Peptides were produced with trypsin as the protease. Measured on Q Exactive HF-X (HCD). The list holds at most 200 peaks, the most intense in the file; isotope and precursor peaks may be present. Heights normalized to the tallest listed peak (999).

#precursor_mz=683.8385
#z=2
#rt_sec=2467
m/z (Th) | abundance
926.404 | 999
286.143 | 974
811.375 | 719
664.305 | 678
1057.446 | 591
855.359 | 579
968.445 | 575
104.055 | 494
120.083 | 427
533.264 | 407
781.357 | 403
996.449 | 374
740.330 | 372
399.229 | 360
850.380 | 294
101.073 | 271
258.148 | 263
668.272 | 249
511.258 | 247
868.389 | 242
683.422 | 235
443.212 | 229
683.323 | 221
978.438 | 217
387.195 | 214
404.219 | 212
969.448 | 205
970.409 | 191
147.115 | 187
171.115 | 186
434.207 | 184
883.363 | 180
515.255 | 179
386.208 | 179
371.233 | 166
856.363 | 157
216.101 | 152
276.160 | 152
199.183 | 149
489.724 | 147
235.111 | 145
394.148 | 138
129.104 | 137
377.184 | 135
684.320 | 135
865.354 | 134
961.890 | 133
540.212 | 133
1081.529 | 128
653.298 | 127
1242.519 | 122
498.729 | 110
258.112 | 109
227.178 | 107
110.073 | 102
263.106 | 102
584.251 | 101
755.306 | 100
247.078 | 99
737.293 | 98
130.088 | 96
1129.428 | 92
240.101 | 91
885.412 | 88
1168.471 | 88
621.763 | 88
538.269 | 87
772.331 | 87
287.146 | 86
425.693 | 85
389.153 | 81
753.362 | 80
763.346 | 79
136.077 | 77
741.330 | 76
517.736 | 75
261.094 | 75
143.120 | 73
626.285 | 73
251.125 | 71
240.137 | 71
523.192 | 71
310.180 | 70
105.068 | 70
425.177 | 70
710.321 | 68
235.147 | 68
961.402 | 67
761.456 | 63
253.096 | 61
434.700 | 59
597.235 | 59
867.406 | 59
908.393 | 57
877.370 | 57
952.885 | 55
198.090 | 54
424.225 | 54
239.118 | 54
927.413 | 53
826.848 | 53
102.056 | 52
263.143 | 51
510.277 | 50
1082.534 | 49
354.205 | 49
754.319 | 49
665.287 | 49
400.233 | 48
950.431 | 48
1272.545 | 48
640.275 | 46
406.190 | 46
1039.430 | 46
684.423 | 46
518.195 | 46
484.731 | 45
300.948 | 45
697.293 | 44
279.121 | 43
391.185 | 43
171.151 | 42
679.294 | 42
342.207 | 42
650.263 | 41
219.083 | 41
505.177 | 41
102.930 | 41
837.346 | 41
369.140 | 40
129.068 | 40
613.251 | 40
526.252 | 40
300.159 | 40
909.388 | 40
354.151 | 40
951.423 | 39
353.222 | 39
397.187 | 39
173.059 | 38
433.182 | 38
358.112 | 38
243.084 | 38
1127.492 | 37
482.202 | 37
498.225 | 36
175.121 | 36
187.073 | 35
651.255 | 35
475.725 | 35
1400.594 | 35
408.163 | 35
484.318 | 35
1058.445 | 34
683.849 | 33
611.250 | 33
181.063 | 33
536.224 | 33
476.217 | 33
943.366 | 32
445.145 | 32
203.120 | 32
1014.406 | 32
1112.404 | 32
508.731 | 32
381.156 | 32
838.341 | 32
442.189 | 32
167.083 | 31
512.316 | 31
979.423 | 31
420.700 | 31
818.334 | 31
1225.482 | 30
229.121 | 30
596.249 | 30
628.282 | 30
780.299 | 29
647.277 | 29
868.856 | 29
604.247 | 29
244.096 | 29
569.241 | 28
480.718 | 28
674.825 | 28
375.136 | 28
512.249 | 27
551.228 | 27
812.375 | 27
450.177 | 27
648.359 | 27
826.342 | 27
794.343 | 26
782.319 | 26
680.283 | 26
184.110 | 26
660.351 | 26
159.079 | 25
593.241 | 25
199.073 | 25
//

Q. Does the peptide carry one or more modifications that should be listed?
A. Yes. Present: deamidation on N9.

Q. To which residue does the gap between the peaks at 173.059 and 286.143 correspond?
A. Observed 113.084, residue mass 113.084, matched to leucine or isoleucine (L/I).

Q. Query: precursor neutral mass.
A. 1365.662 Da [(m/z − 1.00728) × 2].

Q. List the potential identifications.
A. GDIIIDGGN[Deamidated]SNYK
Probability correct: 98%
Next best: none close

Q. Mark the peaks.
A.
y1-H2O+ 129.104
y1-NH3+ 130.088
imm Y 136.077
y1+ 147.115
b2+ 173.059
a3+ 258.148
b3+ 286.143
b3+ M+1 287.146
y2+ 310.180
internal-DII 342.207
a4+ 371.233
b4+ 399.229
b4+ M+1 400.233
y3+ 424.225
y9-H2O++ 475.725
y9-NH3++ 476.217
a5+ 484.318
y4+ 511.258
b5+ 512.316
y5+ 626.285
precursor-H2O++ 674.825
y7+ 740.330
y7+ M+1 741.330
y8-H2O+ 837.346
y8+ 855.359
y8+ M+1 856.363
y9-H2O+ 950.431
y9+ 968.445
y9+ M+1 969.448
y10+ 1081.529
y10+ M+1 1082.534

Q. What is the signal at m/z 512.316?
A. m/z: 512.316 | Ion: b5+ | Description: the first 5 residues (GDIII), charge 1+